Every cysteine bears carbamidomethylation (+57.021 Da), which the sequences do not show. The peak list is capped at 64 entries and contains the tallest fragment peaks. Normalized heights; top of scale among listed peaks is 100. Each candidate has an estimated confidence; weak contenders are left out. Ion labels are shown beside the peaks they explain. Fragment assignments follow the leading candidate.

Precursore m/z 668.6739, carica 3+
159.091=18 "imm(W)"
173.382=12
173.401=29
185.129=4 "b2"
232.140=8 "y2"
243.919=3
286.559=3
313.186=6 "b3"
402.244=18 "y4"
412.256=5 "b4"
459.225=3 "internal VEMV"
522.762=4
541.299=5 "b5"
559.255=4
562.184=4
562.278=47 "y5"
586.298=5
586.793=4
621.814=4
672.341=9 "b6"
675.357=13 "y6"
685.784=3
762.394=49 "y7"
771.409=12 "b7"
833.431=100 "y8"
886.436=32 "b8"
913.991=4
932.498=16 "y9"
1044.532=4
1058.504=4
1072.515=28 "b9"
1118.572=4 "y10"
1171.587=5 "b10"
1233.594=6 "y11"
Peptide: IAQVEMVDWVASLCGIGR
Confidence in the match: 99%
Formula: C87H142N24O26S2
Bonds covered: 14 of 17
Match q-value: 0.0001
From protein: Acetamidase/formamidase family protein (FEAC_17800, A0A0D8FTY4)
Location: 263-280
Organism: Ferrimicrobium acidiphilum
Observed mass: 2003.000 Da
Order not fixed by the main ion series: I1-A2, G15-I16, G17-R18

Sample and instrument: The sample derives from Ferrimicrobium acidiphilum DSM 19497. Proteolytic enzyme: trypsin. Fragment spectra were generated by HCD and measured on Orbitrap Fusion.